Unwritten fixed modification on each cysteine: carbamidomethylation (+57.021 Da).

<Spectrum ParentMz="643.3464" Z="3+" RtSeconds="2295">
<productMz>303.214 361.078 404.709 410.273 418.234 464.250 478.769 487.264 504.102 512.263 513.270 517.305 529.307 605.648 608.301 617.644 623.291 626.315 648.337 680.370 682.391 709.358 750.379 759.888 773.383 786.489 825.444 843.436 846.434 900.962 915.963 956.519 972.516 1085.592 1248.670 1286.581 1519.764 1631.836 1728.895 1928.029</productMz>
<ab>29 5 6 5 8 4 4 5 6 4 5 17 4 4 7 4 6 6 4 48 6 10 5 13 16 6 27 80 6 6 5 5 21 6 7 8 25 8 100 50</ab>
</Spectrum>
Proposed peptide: KAPITAENFLYYVDKR (99%)
Monoisotopic mass: 1927.0203 Da
Matched intensity: 76%
Cleavages seen: 11 of 15
Measured neutral mass: 1927.017 Da
Assigned peaks: y2 303.214, b8-17^2 404.709, b4 410.273, y3 418.234, y7^2 478.769, y4 517.305, internal-PITAEN 626.315, y5 680.370, y11^2 709.358, y12^2 759.888, b8 825.444, y6 843.436, y7 956.519, b9 972.516, b10 1085.592, b11 1248.670, y13 1631.836, y14 1728.895, precursor 1928.029

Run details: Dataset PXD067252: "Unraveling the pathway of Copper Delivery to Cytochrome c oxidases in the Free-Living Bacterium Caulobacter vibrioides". Sampled organism(s): Caulobacter vibrioides NA1000. Conditions of this sample: strain: NA1000; material: whole cells. Digest: trypsin. Spectrometer: timsTOF Pro.